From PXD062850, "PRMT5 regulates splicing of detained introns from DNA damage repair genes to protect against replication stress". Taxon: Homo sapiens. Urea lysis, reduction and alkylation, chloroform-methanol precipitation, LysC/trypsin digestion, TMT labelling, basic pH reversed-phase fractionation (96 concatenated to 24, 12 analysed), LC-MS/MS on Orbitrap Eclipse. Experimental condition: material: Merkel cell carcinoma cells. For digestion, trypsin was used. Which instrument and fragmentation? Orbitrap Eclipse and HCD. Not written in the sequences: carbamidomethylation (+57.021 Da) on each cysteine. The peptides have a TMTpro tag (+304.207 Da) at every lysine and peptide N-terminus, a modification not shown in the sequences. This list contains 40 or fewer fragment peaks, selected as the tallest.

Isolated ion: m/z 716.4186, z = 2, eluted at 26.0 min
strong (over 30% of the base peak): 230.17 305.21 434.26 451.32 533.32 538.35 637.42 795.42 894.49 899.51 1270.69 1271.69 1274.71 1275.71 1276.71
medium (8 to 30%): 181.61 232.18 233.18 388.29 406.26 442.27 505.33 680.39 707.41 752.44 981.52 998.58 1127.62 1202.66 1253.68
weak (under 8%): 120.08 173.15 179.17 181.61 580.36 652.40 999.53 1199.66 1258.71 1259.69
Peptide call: EVFDVSK, firm, 99%
Mods: only the fixed ones; Molecular formula: C53[13C]14H108N10[15N]4O19; From protein: Probable ATP-dependent RNA helicase DDX10 (DDX10, Q13206); Taxon: Homo sapiens; Precursor neutral mass: 1430.823 Da; Residues the ladder does not order: none
Marked peaks: {"451.32": "y1 +K", "538.35": "y2 +S", "637.42": "y3 +V", "752.44": "y4 +D", "899.51": "y5 +F", "998.58": "y6 +V", "434.26": "b1 +E", "533.32": "b2 +V", "680.39": "b3 +F", "795.42": "b4 +D", "894.49": "b5 +V", "981.52": "b6 +S", "406.26": "a1", "505.33": "a2", "652.40": "a3", "707.41": "p-H2O^2", "120.08": "F immonium", "305.21": "cleaved tag"}